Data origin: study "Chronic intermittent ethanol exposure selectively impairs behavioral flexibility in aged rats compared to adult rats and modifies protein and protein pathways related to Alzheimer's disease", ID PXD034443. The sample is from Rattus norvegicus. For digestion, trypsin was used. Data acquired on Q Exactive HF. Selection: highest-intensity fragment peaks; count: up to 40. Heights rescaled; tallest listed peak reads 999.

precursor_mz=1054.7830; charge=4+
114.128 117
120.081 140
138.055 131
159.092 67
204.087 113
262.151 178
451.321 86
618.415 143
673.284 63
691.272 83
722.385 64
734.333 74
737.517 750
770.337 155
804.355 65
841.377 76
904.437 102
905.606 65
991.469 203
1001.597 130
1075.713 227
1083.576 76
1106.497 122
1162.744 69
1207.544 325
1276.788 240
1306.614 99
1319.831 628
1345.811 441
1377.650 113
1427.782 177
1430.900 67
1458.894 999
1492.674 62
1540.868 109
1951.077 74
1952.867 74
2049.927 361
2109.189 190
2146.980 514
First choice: (tmtpro)-LSLPNTAWGSPSPEAASYGGAVVGLAAEDDEVQQLAANR
Probability: 0.60
Annotated peaks: b3 (618.415) | b7 (1001.597) | imm W (159.092)